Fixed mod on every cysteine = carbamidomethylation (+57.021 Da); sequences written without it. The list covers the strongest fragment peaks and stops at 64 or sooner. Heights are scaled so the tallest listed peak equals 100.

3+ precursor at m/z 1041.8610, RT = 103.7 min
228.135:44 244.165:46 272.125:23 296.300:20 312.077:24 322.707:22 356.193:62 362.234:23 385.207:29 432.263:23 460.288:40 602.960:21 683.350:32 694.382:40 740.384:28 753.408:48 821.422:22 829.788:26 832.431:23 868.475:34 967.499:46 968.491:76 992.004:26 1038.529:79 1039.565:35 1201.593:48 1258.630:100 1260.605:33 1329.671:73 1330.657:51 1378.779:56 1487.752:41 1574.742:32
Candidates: {"VHVASVNNFPTAAGLASSAAGYACLAYTLAR": "90%"}
PTMs: only the fixed ones
Formula: C138H215N39O42S
Monoisotopic mass: 3122.5608 Da
Error: +0.1 ppm
Bond coverage: 12 of 30
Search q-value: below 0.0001
Organism: Homo sapiens
Peaks accounted for: {"y4": 460.288, "b14++": 683.350, "y6": 694.382, "b8": 821.422, "y8": 967.499, "b9": 968.491, "y9": 1038.529, "y10": 1201.593, "y11": 1258.630, "y12": 1329.671, "y14": 1487.752, "y15": 1574.742}

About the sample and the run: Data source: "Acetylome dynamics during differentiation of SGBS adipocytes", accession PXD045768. The sample comes from Homo sapiens. Experimental condition: strain: SGBS; material: differentiating adipocytes (cells); treatment: adipogenic differentiation; extract: acetyl-lysine immunoaffinity enriched peptides. The digesting enzyme was trypsin. Data were collected on Q Exactive HF.